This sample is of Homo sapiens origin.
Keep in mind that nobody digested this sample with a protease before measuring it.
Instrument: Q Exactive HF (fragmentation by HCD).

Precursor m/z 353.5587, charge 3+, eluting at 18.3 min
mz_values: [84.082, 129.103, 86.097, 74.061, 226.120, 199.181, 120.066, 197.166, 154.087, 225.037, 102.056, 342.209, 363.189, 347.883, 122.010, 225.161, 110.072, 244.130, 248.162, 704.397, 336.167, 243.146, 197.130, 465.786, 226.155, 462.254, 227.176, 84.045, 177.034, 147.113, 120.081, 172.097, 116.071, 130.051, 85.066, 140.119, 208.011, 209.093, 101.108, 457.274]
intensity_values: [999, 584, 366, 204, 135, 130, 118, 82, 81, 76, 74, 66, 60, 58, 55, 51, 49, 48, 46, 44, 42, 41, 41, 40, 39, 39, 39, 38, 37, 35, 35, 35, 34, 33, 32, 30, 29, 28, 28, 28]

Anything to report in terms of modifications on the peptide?
None.

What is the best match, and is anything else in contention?
KLINKVDKT (high)

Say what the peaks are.
74.061  immonium T
84.082  immonium K-NH3
86.097  immonium L/I
101.108  a1
102.056  y1-H2O
116.071  y2-NH3++
120.066  y1
225.161  b2-NH3
226.155  b4-H2O++
248.162  y2
347.883  precursor-NH3+++
363.189  y3
457.274  y8-NH3++
462.254  y4
465.786  y8++
704.397  y6